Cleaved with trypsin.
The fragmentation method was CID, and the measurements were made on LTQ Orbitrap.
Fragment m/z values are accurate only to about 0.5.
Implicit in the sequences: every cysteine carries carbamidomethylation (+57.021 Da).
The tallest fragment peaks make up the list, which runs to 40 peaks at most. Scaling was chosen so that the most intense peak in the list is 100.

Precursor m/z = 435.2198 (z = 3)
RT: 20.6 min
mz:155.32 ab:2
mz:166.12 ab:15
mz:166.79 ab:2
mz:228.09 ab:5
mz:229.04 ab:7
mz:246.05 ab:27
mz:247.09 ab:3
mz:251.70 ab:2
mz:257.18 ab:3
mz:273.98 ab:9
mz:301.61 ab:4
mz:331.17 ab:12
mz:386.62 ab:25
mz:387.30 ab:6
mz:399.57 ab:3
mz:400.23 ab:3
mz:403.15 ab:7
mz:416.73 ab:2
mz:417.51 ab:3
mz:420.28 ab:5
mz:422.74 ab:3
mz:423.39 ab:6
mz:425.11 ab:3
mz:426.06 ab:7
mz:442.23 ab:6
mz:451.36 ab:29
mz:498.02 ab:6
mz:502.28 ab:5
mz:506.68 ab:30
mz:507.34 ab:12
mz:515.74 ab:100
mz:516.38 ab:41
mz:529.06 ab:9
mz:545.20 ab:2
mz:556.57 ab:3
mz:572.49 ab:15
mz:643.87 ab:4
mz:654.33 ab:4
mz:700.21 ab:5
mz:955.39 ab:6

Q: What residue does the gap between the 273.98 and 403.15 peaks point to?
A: Observed difference: 129.17. Matching residue: glutamate (E). Residue mass: 129.04.

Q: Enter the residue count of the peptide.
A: It has 11 residues.

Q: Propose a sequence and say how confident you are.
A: CLEEGLGVDRR
Estimated confidence: 0.99

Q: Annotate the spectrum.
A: y(9)++ at 515.74, y(9)-H2O++ at 506.68, y(8)++ at 451.36, a(2) at 246.05, y(7)++ at 386.62, y(10)++ at 572.49, y(2)++ at 166.12, y(2) at 331.17, b(2) at 273.98, b(3) at 403.15, b(9)-H2O at 955.39, y(5)++ at 301.61, y(4) at 545.20

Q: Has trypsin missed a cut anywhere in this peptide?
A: 1 altogether: after R10.

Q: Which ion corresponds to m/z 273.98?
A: At m/z 273.98: b(2), corresponding to the first 2 residues (CL), charge 1+.